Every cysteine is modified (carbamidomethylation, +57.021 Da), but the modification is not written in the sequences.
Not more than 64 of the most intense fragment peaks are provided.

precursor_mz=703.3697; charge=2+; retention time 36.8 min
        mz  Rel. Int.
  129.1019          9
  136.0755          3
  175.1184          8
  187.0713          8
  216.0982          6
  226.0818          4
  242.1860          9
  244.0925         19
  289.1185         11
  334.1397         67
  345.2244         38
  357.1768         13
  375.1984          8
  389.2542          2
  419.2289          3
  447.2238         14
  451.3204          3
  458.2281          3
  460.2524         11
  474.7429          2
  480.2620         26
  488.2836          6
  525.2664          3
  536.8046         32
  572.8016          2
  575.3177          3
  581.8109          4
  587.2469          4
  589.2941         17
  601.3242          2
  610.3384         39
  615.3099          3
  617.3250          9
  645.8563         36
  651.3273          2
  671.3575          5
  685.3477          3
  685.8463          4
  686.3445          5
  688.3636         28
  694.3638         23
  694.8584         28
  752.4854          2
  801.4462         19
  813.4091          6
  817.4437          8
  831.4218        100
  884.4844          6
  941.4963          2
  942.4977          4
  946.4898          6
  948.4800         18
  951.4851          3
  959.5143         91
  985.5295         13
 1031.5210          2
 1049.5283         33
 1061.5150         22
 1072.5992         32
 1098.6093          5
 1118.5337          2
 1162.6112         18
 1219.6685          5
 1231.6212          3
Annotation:
175.1184,y1
187.0713,b2
242.1860,internal-LK
334.1397,b3
345.2244,y3
389.2542,internal-FLK
419.2289,a4
447.2238,b4
460.2524,y4
480.2620,y8(2+)
536.8046,y9(2+)
575.3177,b5
589.2941,y5
610.3384,y10(2+)
645.8563,y11(2+)
685.3477,y6-NH3
686.3445,b6-H2O
694.3638,precursor-H2O(2+)
694.8584,precursor-NH3(2+)
813.4091,y7-H2O
817.4437,b7
831.4218,y7
941.4963,y8-H2O
942.4977,y8-NH3
946.4898,b8
959.5143,y8
1061.5150,b9
1072.5992,y9
1118.5337,b10
1219.6685,y10
1231.6212,b11
Interpretation: DAFLKEIEDGIR
ID confidence: 99%
Modifications: none | Mass error: -0.0 ppm | Matched intensity: 70% | Cleavages seen: 10 of 11 | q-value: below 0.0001 | Organism: Ferrimicrobium acidiphilum | Neutral mass: 1404.725 Da | Residues the ladder does not order: E6-I7
Further peaks fit a co-eluting peptide: NELTM[Oxidation]IAEIAER, 2+, precursor 703.35. Ions: b2 244.0925, b3 357.1768, y3 375.1984, b4 458.2281, y4 488.2836, y5 617.3250, y6 688.3636, y7 801.4462, y8 948.4800, y9 1049.5283, y10 1162.6112

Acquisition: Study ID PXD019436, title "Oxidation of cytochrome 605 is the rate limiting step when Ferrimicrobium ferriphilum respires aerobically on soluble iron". The sample derives from Ferrimicrobium acidiphilum DSM 19497. Recorded for this sample: strain: DSM 19497; material: cells. Peptides were generated by digestion with trypsin. Fragment spectra were generated by HCD and measured on Orbitrap Fusion.